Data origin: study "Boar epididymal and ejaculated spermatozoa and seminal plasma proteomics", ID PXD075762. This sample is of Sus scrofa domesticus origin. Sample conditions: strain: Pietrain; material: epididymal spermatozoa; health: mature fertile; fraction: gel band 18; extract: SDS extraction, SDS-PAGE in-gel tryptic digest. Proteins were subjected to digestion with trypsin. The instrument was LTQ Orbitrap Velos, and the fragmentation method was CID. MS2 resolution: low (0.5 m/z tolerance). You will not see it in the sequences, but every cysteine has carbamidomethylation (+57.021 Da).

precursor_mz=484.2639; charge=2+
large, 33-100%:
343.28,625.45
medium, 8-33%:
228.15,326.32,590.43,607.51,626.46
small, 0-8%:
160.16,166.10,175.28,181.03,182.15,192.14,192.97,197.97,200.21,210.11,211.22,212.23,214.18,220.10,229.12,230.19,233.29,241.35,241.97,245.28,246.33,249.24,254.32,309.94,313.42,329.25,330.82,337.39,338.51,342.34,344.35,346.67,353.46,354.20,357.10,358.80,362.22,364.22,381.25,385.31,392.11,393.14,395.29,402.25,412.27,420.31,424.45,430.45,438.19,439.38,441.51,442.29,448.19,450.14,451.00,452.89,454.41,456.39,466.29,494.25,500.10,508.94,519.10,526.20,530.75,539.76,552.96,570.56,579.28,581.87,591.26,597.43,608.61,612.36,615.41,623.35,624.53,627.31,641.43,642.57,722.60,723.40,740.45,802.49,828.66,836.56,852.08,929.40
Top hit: NLNPSVPNL
Match confidence: 99%
Alternative assignments: none
Theoretical neutral mass: 966.5134 Da; Precursor error: -0.2 ppm; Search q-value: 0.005; Specificity: one end was not made by the enzyme; Order not fixed by the main ion series: N1-L2, P4-S5, N8-L9
Ions assigned: 200.21 (a2), 211.22 (b2-NH3), 228.15 (b2), 246.33 (y2), 326.32 (y3-NH3), 342.34 (b3), 343.28 (y3), 442.29 (y4), 607.51 (b6-H2O), 608.61 (b6-H2O isotope), 625.45 (b6), 626.46 (y6), 627.31 (y6 isotope), 740.45 (y7)